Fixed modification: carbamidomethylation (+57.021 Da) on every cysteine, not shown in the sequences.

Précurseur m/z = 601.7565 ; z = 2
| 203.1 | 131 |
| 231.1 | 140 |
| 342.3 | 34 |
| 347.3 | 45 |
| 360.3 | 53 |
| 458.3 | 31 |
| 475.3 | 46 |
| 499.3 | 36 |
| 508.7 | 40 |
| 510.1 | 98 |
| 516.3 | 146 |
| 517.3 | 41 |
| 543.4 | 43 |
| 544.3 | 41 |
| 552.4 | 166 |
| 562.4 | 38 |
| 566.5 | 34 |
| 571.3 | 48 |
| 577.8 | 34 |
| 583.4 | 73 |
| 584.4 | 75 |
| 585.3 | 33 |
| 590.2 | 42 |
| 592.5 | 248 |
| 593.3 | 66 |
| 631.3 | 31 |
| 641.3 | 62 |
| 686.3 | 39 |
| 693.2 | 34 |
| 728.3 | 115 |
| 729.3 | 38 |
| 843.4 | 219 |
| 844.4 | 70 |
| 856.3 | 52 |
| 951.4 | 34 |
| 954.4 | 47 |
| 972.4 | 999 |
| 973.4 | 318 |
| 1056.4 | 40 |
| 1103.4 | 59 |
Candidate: VMEDSMYAEK
Confidence: 0.99
Other candidates: n/a
Modified residues: none
Chemical formula: C50H79N11O19S2
Calculated mass: 1201.4995 Da
Precursor error: -0.9 ppm
Backbone bonds with an ion: 8 of 9
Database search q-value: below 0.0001
Neutral mass: 1201.498 Da
Order taken from the database: A8-E9
Assignments: 347.3 (y3), 510.1 (y4), 641.3 (y5), 728.3 (y6), 843.4 (y7), 972.4 (y8), 1103.4 (y9), 552.4 (y9++), 231.1 (b2), 360.3 (b3), 475.3 (b4), 693.2 (b6), 856.3 (b7), 1056.4 (b9), 954.4 (y8-H2O), 203.1 (a2), 592.5 (precursor-H2O++), 729.3 (y6 isotope), 844.4 (y7 isotope), 973.4 (y8 isotope)

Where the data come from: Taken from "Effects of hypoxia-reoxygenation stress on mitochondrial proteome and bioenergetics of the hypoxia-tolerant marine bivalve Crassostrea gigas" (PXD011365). The specimen is from Magallana gigas. The sample: material: gill mitochondria; extract: phosphoprotein-enriched mitochondrial proteins. The peptides come from proteins digested with trypsin. Fragmentation method: CID. Fragment m/z values are accurate only to about 0.5.